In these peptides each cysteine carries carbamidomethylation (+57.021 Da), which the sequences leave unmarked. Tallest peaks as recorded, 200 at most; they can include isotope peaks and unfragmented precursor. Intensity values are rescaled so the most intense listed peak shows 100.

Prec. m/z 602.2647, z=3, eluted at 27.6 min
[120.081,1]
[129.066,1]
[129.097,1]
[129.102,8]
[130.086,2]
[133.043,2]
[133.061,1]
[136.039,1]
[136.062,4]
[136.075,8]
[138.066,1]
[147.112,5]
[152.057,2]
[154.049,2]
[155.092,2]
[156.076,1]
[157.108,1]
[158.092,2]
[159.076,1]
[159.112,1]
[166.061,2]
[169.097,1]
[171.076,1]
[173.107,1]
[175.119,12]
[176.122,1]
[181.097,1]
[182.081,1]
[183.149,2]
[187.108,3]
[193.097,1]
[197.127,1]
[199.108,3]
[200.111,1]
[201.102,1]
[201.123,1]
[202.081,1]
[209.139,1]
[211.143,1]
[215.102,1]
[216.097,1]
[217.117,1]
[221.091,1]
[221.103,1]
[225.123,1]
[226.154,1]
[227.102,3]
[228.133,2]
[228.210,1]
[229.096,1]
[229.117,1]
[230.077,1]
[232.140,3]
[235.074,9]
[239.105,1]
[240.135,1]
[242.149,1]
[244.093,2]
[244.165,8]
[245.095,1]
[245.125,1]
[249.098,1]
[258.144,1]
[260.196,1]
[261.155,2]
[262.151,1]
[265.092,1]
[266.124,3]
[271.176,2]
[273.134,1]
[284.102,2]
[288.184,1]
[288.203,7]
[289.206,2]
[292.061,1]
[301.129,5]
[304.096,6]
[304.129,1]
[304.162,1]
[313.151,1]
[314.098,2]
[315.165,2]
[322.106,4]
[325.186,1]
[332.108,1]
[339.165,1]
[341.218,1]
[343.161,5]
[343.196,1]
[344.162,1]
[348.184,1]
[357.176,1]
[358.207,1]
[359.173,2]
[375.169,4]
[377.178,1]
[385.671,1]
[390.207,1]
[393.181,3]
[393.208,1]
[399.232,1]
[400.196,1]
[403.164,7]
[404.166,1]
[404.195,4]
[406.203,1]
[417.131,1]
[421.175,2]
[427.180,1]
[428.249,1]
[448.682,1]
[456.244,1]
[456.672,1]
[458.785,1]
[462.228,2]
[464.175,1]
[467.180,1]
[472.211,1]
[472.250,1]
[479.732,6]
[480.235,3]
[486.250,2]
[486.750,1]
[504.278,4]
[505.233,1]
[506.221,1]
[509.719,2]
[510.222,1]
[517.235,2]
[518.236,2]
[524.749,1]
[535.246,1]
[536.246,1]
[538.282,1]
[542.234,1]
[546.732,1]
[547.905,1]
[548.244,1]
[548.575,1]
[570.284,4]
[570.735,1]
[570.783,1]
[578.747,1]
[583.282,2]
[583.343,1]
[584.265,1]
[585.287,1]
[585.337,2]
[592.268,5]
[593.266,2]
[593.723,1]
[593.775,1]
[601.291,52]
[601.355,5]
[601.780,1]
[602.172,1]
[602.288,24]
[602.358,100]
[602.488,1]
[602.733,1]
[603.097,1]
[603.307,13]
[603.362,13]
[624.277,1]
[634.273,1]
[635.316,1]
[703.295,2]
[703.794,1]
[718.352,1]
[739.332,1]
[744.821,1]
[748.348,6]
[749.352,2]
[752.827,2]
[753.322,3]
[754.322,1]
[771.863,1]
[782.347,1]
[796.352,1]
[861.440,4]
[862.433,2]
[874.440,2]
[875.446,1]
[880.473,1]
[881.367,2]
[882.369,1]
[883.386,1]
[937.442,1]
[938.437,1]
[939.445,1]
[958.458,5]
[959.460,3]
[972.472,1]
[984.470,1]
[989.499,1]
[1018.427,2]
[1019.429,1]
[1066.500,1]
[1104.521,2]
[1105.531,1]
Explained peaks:
175.119: y1
232.140: y2
624.277: y5
753.322: y6
881.367: y7
1018.427: y8
509.719: y8++
703.295: y11++
752.827: y12++
547.905: y13+++
301.129: b2
400.196: b3
157.108: y1-H2O
158.092: y1-NH3
304.129: y5-NH3++
273.134: a2
136.075: imm(Y)
176.122: y1 iso1
510.222: y8++ iso1
548.244: y13+++ iso1
548.575: y13+++ iso2
703.794: y11++ iso1
754.322: y6 iso1
882.369: y7 iso1
1019.429: y8 iso1
Peptide candidates:
1) YHVSYHHQEYNDGR, very strong
Modified residues: none
Calculated monoisotopic mass: 1803.7713 Da
Mass error: +0.5 ppm
Matched intensity: 10%
Source protein: Mitogen-activated protein kinase kinase kinase 2 (MAP3K2, Q9Y2U5)
Organism: Homo sapiens
Measured neutral mass: 1803.772 Da
Order not shown by the fragments: S4-H6, Y10-D12

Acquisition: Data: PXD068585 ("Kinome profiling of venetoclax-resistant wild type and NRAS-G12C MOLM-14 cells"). The biological source of the sample is Homo sapiens. Sample conditions: strain: MOLM-14; material: cells; genotype: NRAS G12C; extract: multiplexed kinase inhibitor bead enrichment. Proteins were cut into peptides with trypsin. The instrument in this experiment was Q Exactive HF; ions were fragmented by HCD.